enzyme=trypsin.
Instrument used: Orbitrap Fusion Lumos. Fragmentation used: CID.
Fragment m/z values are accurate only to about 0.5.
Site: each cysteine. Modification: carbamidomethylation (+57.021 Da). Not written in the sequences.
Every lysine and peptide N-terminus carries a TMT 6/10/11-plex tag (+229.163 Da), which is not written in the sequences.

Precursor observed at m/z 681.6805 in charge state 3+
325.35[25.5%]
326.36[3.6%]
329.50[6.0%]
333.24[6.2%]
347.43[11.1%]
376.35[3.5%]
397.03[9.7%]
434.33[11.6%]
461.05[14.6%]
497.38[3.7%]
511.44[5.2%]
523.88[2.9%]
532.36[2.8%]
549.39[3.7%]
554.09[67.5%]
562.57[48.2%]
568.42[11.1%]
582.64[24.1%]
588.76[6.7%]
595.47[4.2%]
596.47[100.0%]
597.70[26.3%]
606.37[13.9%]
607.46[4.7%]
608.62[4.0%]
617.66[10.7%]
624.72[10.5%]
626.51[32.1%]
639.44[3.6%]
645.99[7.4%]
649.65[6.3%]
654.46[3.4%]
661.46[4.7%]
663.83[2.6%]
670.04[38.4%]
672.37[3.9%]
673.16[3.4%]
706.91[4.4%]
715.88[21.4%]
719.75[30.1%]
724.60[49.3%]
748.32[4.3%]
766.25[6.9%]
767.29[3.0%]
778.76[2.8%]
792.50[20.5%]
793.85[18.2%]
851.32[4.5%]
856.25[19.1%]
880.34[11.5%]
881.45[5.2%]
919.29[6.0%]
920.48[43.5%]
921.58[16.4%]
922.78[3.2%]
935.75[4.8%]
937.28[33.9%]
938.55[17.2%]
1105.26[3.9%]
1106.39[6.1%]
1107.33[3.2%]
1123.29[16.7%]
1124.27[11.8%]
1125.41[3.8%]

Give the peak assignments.
333.24 is y3 +GTR; 434.33 is y4 +T; 549.39 is y5 +D; 606.37 is y6 +G; 766.25 is y7 +C; 880.34 is y8 +N; 937.28 is y9 +G; 1123.29 is y10 +W; 562.57 is y10(2+); 626.51 is y11(2+) +Q; 724.60 is y13(2+) +PV; 497.38 is b3 +VPA; 596.47 is b4 +V; 347.43 is b5(2+) +P; 792.50 is b6 +V; 397.03 is b6(2+); 920.48 is b7 +Q; 554.09 is b8(2+) +W; 582.64 is b9(2+) +G; 639.44 is b10(2+) +N; 719.75 is b11(2+) +C; 856.25 is b14(2+) +GDT; 568.42 is a4; 461.05 is b7(2+) or y9-NH3(2+); 607.46 is y6 M+1; 767.29 is y7 M+1; 881.45 is y8 M+1; 921.58 is b7 M+1; 1124.27 is y10 M+1

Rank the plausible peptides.
- VPAVPVQWGNCGDTGTR (99%)

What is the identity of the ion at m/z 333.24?
m/z 333.24 = y3; the last 3 residues (GTR), charge 1+.

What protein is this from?
Serine protease HTRA4 (HTRA4, P83105), residues 142 to 158.